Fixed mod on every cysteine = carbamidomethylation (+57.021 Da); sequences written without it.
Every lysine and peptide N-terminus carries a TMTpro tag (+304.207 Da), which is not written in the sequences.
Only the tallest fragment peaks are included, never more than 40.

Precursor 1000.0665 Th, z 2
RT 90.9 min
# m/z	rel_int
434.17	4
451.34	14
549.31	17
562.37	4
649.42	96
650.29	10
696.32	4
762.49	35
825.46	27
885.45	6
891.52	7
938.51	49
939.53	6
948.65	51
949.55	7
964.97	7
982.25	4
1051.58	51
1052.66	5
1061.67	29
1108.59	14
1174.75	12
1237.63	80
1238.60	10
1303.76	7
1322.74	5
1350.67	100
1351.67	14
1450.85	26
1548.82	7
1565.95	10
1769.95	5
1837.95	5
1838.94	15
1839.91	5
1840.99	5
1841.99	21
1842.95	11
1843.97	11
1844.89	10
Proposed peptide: EDFEILGELPTK (0.99)
Theoretical neutral mass: 1998.1171 Da; Error: +0.7 ppm; Cleavages seen: 10 of 11; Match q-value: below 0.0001; Species: Streptomyces formicae; Neutral mass: 1998.118 Da; Residues the ladder does not order: P10-T11
Assigned peaks: 434.17 b1 | 451.34 y1 | 549.31 b2 | 649.42 y3 | 650.29 y3 M+1 | 696.32 b3 | 762.49 y4 | 825.46 b4 | 891.52 y5 | 938.51 b5 | 939.53 b5 M+1 | 948.65 y6 | 949.55 y6 M+1 | 1051.58 b6 | 1052.66 b6 M+1 | 1061.67 y7 | 1108.59 b7 | 1174.75 y8 | 1237.63 b8 | 1238.60 b8 M+1 | 1303.76 y9 | 1322.74 a9 | 1350.67 b9 | 1351.67 b9 M+1 | 1450.85 y10 | 1565.95 y11

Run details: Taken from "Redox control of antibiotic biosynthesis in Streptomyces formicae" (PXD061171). In terms of species, the sample is from Streptomyces formicae. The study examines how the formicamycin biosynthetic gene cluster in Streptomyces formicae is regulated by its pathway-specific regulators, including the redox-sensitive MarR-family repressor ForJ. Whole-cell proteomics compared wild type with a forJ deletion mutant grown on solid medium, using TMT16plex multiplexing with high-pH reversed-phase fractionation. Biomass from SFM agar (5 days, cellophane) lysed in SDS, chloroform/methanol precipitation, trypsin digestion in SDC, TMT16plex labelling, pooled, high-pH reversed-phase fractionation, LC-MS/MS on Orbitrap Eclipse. Recorded for this sample: material: whole-cell biomass; medium: SFM agar; time: 5 days growth. The proteins were cleaved with trypsin. The measurements used Orbitrap Eclipse as the mass spectrometer and CID for fragmentation. Expect fragment mass errors of up to 0.5 m/z.